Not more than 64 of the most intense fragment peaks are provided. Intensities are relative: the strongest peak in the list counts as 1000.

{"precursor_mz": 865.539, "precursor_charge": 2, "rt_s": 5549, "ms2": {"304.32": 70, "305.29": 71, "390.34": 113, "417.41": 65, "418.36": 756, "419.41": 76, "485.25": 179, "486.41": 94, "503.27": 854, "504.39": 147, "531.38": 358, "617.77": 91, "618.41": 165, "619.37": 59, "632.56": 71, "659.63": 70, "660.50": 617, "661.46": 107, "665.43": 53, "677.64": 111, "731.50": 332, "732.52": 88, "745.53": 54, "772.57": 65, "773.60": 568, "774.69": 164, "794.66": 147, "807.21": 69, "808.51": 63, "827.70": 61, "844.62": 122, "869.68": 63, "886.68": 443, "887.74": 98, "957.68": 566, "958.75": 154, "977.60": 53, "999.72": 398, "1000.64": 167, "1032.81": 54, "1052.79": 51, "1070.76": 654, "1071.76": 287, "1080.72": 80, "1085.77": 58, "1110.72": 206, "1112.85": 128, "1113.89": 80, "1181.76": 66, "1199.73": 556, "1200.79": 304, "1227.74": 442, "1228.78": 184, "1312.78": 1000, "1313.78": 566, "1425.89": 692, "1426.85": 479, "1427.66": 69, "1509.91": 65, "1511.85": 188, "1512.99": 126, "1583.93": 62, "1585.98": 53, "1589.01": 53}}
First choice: [+304.2054]-LLELILLDQTVR (prob. 0.99)
Mods: an iTRAQ 8-plex tag on the N-terminus
Intensity explained: 77%
Observed mass: 1729.063 Da
Peak annotations: 1312.78: y11, 503.27: y4, 418.36: b1, 1070.76: y9, 660.50: b3, 773.60: b4, 957.68: y8, 1313.78: y11 M+1, 1199.73: y10, 886.68: b5, 1227.74: b8, 999.72: b6, 531.38: b2, 731.50: y6, 1200.79: y10 M+1, 1071.76: y9 M+1, 1228.78: b8 M+1, 485.25: y4-18, 1000.64: b6 M+1, 618.41: y5, 774.69: b4 M+1, 958.75: y8 M+1, 504.39: y4 M+1, 1112.85: b7, 844.62: y7, 390.34: a1, 661.46: b3 M+1, 887.74: b5 M+1, 732.52: y6 M+1, 1113.89: b7 M+1, 419.41: b1 M+1, 632.56: a3, 1181.76: y10-18, 869.68: b5-17, 619.37: y5 M+1, 745.53: a4, 1052.79: y9-18

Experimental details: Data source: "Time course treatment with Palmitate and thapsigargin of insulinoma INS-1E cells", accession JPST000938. The sample was taken from Rattus rattus. Conditions of this sample: material: INS-1E insulinoma cells; strain: INS-1E. The digestion used trypsin. Peptides were fragmented with CID and the spectra were recorded on LTQ Orbitrap Velos. Low-resolution MS/MS; allow 0.5 m/z on fragment masses.